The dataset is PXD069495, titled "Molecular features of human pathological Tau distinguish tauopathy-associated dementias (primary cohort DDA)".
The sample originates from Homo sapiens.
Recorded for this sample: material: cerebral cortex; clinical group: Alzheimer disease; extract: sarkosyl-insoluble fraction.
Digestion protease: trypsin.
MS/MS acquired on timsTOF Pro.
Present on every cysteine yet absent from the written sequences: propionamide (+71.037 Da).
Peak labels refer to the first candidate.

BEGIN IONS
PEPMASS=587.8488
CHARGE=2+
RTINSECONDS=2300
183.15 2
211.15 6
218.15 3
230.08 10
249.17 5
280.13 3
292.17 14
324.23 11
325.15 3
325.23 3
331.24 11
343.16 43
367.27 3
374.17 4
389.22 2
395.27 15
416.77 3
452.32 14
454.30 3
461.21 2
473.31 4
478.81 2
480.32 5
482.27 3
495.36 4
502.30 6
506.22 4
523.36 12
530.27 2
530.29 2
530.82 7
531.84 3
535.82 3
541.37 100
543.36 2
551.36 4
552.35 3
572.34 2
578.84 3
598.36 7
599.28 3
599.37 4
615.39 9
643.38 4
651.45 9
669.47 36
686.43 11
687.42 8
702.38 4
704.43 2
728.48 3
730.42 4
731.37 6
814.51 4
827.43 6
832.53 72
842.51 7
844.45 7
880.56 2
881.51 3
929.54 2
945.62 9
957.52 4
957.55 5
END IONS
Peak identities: 218.15 = y2 | 331.24 = y3 | 541.37 = y5 | 669.47 = y6 | 832.53 = y7 | 416.77 = y7(2+) | 945.62 = y8 | 473.31 = y8(2+) | 530.82 = y9(2+) | 230.08 = b2 | 343.16 = b3 | 506.22 = b4 | 731.37 = b6 | 844.45 = b7 | 957.55 = b8 | 325.15 = b3-18 | 827.43 = b7-17 | 578.84 = p-18(2+) | 211.15 = int. PL | 292.17 = int. YK | 389.22 = int. YKP | 395.27 = int. PLLA | 452.32 = int. KPLL | 502.30 = int. IYKP
Ranking:
* NDIYKPLLAK	high
Elemental formula: C55H91N13O15
Bond coverage: 8 of 9
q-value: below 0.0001
Precursor neutral mass: 1173.683 Da
Cleavage: one end was not made by the enzyme